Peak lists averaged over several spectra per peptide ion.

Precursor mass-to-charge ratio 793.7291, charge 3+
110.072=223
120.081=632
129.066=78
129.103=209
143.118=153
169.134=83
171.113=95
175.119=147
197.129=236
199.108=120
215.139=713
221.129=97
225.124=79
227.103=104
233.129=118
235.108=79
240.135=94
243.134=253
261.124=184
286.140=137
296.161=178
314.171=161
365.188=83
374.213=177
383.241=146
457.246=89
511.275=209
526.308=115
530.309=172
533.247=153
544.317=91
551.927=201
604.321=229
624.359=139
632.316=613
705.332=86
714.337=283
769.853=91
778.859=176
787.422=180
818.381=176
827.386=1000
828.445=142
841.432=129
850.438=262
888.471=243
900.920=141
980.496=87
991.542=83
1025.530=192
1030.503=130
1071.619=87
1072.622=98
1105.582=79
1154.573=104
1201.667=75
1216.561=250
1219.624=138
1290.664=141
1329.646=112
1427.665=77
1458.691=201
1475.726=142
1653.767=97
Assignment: EIAVDFTQNAANNSFQVFHVK (0.90)
Calculated mass: 2378.1655 Da | Share of listed intensity explained: 29% | Backbone bonds with an ion: 8 of 20 | Order not shown by the fragments: E1-I2, V4-A10, S14-V17, H19-K21
Assignments:
  215.139 a2
  120.081 imm(F)
  243.134 b2
  110.072 imm(H)
  129.103 y1-H2O
  296.161 b3-H2O
  530.309 y4
  314.171 b3
  383.241 y3
  1290.664 y11
  1219.624 y10
  286.140 int AVD
  991.542 y8
  1105.582 y9
  225.124 b2-H2O

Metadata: The sample under study is from Escherichia coli. The data were collected using HCD fragmentation.